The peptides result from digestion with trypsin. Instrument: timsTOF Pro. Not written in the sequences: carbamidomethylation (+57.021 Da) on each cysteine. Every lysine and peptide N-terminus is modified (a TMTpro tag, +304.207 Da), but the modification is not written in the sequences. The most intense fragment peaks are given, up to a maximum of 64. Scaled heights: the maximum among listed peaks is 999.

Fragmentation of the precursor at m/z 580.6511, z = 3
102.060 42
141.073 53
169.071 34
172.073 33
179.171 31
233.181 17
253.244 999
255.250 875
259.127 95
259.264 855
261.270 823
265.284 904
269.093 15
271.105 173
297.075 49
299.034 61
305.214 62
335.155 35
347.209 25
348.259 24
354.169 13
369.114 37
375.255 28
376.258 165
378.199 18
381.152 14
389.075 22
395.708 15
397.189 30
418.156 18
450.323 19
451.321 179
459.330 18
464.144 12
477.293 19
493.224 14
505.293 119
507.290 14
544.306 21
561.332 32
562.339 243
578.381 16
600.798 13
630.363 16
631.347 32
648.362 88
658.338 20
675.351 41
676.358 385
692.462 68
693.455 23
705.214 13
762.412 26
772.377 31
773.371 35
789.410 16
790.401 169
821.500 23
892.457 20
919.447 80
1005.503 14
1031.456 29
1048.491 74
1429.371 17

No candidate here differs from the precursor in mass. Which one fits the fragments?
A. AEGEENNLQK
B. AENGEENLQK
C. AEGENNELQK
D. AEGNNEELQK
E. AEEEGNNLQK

D. Counting the matched b and y ions gives 5 for A, 6 for B, 7 for C, 9 for D and 5 for E.

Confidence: firm
Peak assignments:
cleaved tag	305.214
a1	348.259
b1	376.258
y1	451.321
a2	477.293
b2	505.293
b3-18	544.306
a4	648.362
b4-18	658.338
b4	676.358
y3	692.462
b5-18	772.377
b5-17	773.371
b5	790.401
y4	821.500
b6	919.447
b7-17	1031.456
b7	1048.491